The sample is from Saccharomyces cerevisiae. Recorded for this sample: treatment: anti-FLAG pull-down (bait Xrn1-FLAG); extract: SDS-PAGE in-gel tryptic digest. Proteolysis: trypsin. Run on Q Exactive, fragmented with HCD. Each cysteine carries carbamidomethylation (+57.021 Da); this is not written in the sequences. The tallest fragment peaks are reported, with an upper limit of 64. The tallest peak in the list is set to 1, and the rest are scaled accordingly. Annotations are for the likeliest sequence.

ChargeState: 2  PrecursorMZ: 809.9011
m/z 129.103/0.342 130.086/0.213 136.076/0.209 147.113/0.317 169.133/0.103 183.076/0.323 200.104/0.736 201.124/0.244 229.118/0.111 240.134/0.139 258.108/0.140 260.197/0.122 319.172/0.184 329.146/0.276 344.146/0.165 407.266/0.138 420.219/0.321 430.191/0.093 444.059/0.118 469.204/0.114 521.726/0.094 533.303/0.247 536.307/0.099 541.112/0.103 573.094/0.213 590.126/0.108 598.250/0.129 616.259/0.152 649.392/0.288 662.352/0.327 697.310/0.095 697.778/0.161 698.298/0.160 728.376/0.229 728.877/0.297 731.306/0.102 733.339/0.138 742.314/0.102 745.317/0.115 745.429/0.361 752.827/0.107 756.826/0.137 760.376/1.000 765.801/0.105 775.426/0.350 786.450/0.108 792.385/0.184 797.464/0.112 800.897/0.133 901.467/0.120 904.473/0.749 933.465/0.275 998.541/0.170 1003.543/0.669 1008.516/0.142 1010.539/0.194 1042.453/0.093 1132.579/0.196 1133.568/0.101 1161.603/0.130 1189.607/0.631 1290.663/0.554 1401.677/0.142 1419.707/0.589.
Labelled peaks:
mz,ion
904.47,y8
200.10,b2
1003.54,y9
1189.61,y11
1419.71,y13
1290.66,y12
775.43,y7
662.35,y6
183.08,b2-NH3
420.22,y4
329.15,b3
533.30,y5
201.12,int EV-CO
1132.58,y10
319.17,y3
698.30,b7-NH3
616.26,b6
1401.68,y13-H2O
258.11,int QE
800.90,prec-H2O++
598.25,b6-H2O
469.20,b5-H2O
229.12,int EV
697.31,b7-H2O
430.19,b4
Proposed sequence: AQETGEVELEITGSR
ID confidence: 99%
Modifications: none | Calculated mass: 1617.7846 Da | Share of listed intensity explained: 51% | Backbone bonds with an ion: 11 of 14 | Protein match: Protein SCP160 (SCP160, P06105) | Protein's organism: Saccharomyces cerevisiae | Measured neutral mass: 1617.788 Da